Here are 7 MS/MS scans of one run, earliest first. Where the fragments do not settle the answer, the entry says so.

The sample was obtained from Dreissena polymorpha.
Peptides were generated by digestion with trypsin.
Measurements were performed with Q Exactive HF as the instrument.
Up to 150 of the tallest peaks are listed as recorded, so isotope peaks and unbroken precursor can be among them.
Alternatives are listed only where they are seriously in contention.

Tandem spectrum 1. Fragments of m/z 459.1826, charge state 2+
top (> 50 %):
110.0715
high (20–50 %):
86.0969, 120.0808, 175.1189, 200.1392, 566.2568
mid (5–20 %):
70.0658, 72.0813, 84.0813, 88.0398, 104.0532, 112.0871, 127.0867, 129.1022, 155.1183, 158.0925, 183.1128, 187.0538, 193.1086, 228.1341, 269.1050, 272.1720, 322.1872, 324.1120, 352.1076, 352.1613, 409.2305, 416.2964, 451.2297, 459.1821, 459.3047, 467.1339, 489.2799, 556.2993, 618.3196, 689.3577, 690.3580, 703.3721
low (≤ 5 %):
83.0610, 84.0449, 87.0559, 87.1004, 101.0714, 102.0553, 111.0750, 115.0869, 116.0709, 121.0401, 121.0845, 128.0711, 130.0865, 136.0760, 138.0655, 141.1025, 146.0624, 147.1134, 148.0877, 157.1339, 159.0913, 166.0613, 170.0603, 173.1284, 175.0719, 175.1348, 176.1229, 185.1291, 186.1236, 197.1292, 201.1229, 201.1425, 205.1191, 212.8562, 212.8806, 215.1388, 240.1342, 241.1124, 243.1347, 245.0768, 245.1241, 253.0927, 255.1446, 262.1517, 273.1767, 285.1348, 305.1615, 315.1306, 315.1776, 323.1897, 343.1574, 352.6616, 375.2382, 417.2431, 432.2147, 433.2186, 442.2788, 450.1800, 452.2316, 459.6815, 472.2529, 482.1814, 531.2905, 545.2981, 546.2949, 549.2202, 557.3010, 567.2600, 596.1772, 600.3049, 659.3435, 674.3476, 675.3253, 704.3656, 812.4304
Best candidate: C(pyrocam)AHDEFR, 0.70; something else, 0.30
Identified fragments: {"84.04": "immonium E-18", "88.04": "immonium D", "102.06": "immonium E", "110.07": "immonium H", "111.08": "immonium H iso1", "112.09": "immonium R-17", "120.08": "immonium F", "121.08": "immonium F iso1", "158.09": "y1-17", "175.12": "y1", "176.12": "y1 iso1", "187.05": "a2", "245.08": "internal DE", "253.09": "internal HD", "305.16": "y2-17", "322.19": "y2", "323.19": "y2 iso1", "324.11": "a3", "343.16": "y5-18^2", "352.11": "b3", "352.16": "y5^2", "352.66": "y5^2 iso1", "433.22": "y3-18", "450.18": "parent-18^2", "451.23": "y3", "452.23": "y3 iso1", "459.18": "parent^2", "459.68": "parent^2 iso1", "467.13": "b4", "566.26": "y4", "567.26": "y4 iso1", "596.18": "b5"}

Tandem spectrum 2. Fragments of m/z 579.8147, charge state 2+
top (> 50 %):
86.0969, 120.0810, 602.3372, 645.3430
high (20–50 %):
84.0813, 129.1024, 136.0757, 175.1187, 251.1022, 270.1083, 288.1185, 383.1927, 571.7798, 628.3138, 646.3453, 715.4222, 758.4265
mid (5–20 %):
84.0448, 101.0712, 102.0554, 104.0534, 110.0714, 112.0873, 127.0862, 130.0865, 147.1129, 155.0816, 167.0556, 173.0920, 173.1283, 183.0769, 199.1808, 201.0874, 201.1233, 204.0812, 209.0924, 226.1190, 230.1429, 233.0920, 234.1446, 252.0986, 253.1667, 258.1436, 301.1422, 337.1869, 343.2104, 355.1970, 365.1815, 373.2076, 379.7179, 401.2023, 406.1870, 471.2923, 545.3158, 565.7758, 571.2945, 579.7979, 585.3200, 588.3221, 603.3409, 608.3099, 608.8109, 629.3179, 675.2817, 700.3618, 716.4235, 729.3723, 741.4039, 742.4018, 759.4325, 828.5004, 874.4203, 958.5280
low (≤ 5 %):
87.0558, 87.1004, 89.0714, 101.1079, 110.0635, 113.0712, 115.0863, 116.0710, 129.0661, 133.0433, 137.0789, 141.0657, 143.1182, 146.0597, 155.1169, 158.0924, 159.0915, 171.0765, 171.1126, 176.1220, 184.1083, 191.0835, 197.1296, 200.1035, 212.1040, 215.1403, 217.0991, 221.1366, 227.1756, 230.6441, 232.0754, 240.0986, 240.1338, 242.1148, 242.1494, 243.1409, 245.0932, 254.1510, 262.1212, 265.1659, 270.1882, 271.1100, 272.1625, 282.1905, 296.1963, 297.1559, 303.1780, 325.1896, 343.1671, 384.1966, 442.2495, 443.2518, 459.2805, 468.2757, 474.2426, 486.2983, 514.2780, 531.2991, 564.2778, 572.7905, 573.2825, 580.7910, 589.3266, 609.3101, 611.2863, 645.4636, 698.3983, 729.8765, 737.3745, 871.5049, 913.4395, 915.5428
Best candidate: EASLLGGGQK(carb)R, 0.90
Chemical formula: C47H83N17O17
Error: -0.4 ppm
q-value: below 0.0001
From protein: Uncharacterized protein (DPMN_132493, A0A9D4FTZ2)
Taxon: Dreissena polymorpha
Identified fragments: {"84.04": "immonium E-18", "86.10": "immonium L/I", "87.10": "immonium L/I iso1", "101.07": "immonium Q", "102.06": "a1", "112.09": "immonium R-17", "158.09": "y1-17", "173.09": "a2", "175.12": "y1", "176.12": "y1 iso1", "183.08": "b2-18", "201.09": "b2", "254.15": "internal ASL-18", "270.11": "b3-18", "271.11": "b3-18 iso1", "272.16": "internal ASL", "288.12": "b3", "373.21": "a4", "379.72": "y7^2", "383.19": "b4-18", "384.20": "b4-18 iso1", "401.20": "b4", "514.28": "b5", "531.30": "y4", "571.29": "parent-17^2", "588.32": "y5", "589.33": "y5 iso1", "628.31": "y6-17", "629.32": "y6-17 iso1", "645.34": "y6", "646.35": "y6 iso1", "741.40": "y7-17", "742.40": "y7-17 iso1", "758.43": "y7", "759.43": "y7 iso1", "871.50": "y8", "958.53": "y9"}

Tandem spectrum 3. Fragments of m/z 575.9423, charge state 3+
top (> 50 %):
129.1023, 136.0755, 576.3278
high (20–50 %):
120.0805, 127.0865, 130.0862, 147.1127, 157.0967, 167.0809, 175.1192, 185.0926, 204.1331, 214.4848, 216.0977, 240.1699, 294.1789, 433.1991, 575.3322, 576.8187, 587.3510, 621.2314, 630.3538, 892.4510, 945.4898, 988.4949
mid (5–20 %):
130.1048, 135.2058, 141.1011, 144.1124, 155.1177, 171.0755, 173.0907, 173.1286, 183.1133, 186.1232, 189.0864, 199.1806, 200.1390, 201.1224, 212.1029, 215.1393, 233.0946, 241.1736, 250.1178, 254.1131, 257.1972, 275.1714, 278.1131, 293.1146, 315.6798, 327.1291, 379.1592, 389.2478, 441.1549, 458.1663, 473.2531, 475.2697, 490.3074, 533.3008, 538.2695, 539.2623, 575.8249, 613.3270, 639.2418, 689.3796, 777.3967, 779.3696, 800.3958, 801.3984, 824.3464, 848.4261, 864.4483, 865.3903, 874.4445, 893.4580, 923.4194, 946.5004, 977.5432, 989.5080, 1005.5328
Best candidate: unidentified

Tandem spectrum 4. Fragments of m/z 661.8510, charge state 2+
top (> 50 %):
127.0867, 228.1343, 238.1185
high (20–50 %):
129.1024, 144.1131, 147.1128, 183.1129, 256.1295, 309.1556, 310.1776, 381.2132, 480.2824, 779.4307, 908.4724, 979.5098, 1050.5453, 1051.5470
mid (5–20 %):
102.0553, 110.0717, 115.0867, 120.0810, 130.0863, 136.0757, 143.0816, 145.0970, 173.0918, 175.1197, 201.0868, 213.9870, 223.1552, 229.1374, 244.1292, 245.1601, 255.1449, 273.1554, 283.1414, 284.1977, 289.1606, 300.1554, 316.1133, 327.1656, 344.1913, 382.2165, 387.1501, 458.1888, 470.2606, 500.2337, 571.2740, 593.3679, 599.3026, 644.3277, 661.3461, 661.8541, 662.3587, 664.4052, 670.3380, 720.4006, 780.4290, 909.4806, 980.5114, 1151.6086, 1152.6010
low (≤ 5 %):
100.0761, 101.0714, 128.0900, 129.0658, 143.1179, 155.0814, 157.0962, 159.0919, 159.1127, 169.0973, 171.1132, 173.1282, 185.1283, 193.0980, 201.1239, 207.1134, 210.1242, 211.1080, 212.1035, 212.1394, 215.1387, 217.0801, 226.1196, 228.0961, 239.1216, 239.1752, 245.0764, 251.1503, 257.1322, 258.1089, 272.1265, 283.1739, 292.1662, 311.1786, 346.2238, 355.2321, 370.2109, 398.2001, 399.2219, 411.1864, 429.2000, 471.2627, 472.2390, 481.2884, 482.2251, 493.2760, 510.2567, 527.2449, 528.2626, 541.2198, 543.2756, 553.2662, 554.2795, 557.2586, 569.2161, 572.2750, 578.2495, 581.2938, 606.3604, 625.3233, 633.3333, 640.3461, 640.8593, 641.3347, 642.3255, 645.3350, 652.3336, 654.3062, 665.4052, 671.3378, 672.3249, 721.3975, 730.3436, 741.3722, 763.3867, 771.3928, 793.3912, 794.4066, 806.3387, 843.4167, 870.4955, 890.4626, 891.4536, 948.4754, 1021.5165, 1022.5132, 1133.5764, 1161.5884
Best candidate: K(carb)TAAEDALVAYK, 0.90
Chemical formula: C58H95N15O20
Error: -0.3 ppm
From protein: 14-3-3 protein epsilon (DPMN_015430, A0A9D4NB14)
Taxon: Dreissena polymorpha
Identified fragments: {"102.06": "immonium E", "129.10": "y1-18", "130.09": "y1-17", "136.08": "immonium Y", "144.11": "a1", "147.11": "y1", "226.12": "internal TAA-18", "244.13": "internal TAA", "245.16": "a2", "255.14": "b2-18", "256.13": "b2-17", "257.13": "b2-17 iso1", "272.13": "internal AAE", "273.16": "b2", "284.20": "internal ALV", "292.17": "y2-18", "300.16": "internal DAL", "310.18": "y2", "311.18": "y2 iso1", "316.11": "internal AED", "327.17": "b3-17", "344.19": "b3", "355.23": "internal ALVA", "381.21": "y3", "382.22": "y3 iso1", "387.15": "internal AAED", "398.20": "b4-17", "399.22": "internal DALV", "429.20": "internal EDAL", "480.28": "y4", "481.29": "y4 iso1", "527.24": "b5-17", "593.37": "y5", "661.85": "parent^2", "662.36": "parent^2 iso1", "664.41": "y6", "665.41": "y6 iso1", "730.34": "b7", "779.43": "y7", "780.43": "y7 iso1", "843.42": "b8", "890.46": "y8-18", "891.45": "y8-17", "908.47": "y8", "909.48": "y8 iso1", "979.51": "y9", "980.51": "y9 iso1", "1050.55": "y10", "1051.55": "y10 iso1", "1133.58": "y11-18"}

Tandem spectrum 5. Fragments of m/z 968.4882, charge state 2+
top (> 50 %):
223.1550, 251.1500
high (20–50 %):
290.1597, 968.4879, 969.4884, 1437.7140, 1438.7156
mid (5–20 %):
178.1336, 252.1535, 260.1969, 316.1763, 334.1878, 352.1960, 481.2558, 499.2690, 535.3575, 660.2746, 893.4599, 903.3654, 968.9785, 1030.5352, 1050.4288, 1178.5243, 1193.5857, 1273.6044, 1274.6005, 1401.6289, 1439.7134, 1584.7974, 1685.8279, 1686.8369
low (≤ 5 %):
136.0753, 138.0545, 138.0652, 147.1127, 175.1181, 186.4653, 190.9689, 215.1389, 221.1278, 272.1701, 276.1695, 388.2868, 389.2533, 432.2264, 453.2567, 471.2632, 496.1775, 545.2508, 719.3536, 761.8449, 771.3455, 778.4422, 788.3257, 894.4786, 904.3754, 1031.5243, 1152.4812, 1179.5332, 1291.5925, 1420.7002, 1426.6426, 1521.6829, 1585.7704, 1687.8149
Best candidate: HLTFPFYHDQDFKIK, 0.75; something else, 0.25
Identified fragments: {"136.08": "immonium Y", "147.11": "y1", "215.14": "internal LT", "223.16": "a2", "251.15": "b2", "252.15": "b2 iso1", "260.20": "y2", "276.17": "internal FK", "334.19": "b3-18", "352.20": "b3", "388.29": "y3", "389.25": "internal FKI", "481.26": "b4-18", "496.18": "internal HDQD", "499.27": "b4", "535.36": "y4", "545.25": "internal PFYH", "660.27": "internal PFYHD", "719.35": "y11^2", "778.44": "y6", "893.46": "y7", "968.49": "parent^2", "1030.54": "y8", "1193.59": "y9", "1401.63": "b11", "1420.70": "y11-17", "1437.71": "y11", "1438.72": "y11 iso1", "1439.71": "y11 iso2", "1584.80": "y12", "1685.83": "y13", "1686.84": "y13 iso1"}

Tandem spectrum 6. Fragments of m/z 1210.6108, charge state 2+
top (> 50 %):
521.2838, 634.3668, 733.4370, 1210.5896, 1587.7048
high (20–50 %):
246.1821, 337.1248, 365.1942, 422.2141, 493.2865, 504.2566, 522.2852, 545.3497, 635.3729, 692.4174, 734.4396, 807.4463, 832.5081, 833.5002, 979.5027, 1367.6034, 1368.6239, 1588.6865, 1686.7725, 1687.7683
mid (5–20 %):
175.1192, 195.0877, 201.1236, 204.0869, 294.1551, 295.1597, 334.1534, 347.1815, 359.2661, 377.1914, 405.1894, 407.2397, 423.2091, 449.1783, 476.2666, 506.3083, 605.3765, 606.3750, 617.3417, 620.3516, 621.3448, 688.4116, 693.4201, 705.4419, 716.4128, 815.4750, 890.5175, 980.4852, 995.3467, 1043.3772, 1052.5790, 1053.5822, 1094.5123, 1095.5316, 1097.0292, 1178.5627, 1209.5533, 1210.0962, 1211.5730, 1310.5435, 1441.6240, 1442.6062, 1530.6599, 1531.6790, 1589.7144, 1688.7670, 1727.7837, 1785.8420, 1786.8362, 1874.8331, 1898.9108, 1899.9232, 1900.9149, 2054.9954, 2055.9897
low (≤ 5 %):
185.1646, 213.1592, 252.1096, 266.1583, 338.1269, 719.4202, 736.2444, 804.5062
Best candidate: LNHGVLVVGYGTDDGDDFWIVK picked at isotope +1, 0.90
Chemical formula: C111H163N27O34
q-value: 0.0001
From protein: Cathepsin L (DPMN_031293, A0A9D4RHW8)
Taxon: Dreissena polymorpha
Identified fragments: {"185.16": "internal VL-28", "195.09": "internal HG", "213.16": "internal VL", "246.18": "y2", "252.11": "internal NH", "294.16": "internal HGV", "295.16": "internal HGV iso1", "334.15": "internal FW", "347.18": "b3-18", "359.27": "y3", "365.19": "b3", "405.19": "b4-17", "407.24": "internal HGVL", "422.21": "b4", "493.29": "a5", "504.26": "b5-17", "521.28": "b5", "522.29": "b5 iso1", "545.35": "y4", "606.38": "a6", "617.34": "b6-17", "634.37": "b6", "635.37": "b6 iso1", "692.42": "y5", "693.42": "y5 iso1", "705.44": "a7", "716.41": "b7-17", "733.44": "b7", "734.44": "b7 iso1", "804.51": "a8", "807.45": "y6", "815.48": "b8-17", "832.51": "b8", "979.50": "y8", "1052.58": "b10", "1053.58": "b10 iso1", "1094.51": "y9", "1210.10": "parent^2", "1210.59": "parent^2 iso1", "1367.60": "y12", "1530.66": "y13", "1587.70": "y14", "1686.77": "y15", "1687.77": "y15 iso1", "1688.77": "y15 iso2", "1727.78": "b17", "1785.84": "y16", "1786.84": "y16 iso1", "1874.83": "b18", "1898.91": "y17", "1899.92": "y17 iso1", "1900.91": "y17 iso2", "2055.00": "y19", "2055.99": "y19 iso1"}

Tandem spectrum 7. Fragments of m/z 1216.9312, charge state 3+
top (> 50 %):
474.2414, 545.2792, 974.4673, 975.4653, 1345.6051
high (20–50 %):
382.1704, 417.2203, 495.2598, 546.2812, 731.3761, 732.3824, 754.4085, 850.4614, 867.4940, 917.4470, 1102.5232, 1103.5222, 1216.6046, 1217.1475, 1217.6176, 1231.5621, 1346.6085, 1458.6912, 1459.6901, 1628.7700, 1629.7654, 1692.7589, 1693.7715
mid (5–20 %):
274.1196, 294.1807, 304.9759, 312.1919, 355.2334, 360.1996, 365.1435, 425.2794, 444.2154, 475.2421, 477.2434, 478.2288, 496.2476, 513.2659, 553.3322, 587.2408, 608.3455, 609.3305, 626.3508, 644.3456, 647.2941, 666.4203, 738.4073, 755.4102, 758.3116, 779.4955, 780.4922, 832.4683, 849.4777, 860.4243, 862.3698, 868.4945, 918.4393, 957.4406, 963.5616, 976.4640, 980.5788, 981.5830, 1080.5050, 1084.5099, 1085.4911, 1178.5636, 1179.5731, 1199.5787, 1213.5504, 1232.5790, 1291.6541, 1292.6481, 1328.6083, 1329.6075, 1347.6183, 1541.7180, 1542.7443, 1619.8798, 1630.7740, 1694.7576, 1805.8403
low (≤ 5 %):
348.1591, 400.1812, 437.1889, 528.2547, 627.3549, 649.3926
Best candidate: SNPTLLQLISQNQEQFISM(ox)LNEQGGESVAGGQGR picked at isotope +2, 0.75; SNPTLLQLISQN(deam)QEQFISM(ox)LNEQGGESVAGGQGR picked at isotope +1, 0.15
Deamidation and a 13C precursor both add about 1 Da.
Identified fragments for the first candidate: {"294.18": "internal PTL-18", "312.19": "internal PTL", "348.16": "internal ISM(ox)", "355.23": "internal LLQ", "360.20": "y3", "382.17": "b4-18", "400.18": "b4", "417.22": "y4", "474.24": "y5", "475.24": "y5 iso1", "495.26": "b5-18", "513.27": "b5", "528.25": "y6-17", "545.28": "y6", "546.28": "y6 iso1", "553.33": "internal PTLLQ", "608.35": "b6-18", "609.33": "b6-17", "626.35": "b6", "627.35": "b6 iso1", "644.35": "y7", "666.42": "internal PTLLQL", "731.38": "y8", "732.38": "y8 iso1", "754.41": "b7", "755.41": "b7 iso1", "849.48": "b8-18", "850.46": "b8-17", "860.42": "y9", "867.49": "b8", "868.49": "b8 iso1", "917.45": "y10", "957.44": "y11-17", "974.47": "y11", "975.47": "y11 iso1", "976.46": "y11 iso2", "980.58": "b9", "981.58": "b9 iso1", "1084.51": "y12-18", "1085.49": "y12-17", "1102.52": "y12", "1103.52": "y12 iso1", "1213.55": "y13-18", "1231.56": "y13", "1345.61": "y14", "1346.61": "y14 iso1", "1347.62": "y14 iso2", "1458.69": "y15", "1459.69": "y15 iso1", "1628.77": "y17-64", "1629.77": "y17-64 iso1", "1630.77": "y17-64 iso2", "1692.76": "y17", "1693.77": "y17 iso1", "1805.84": "y18"}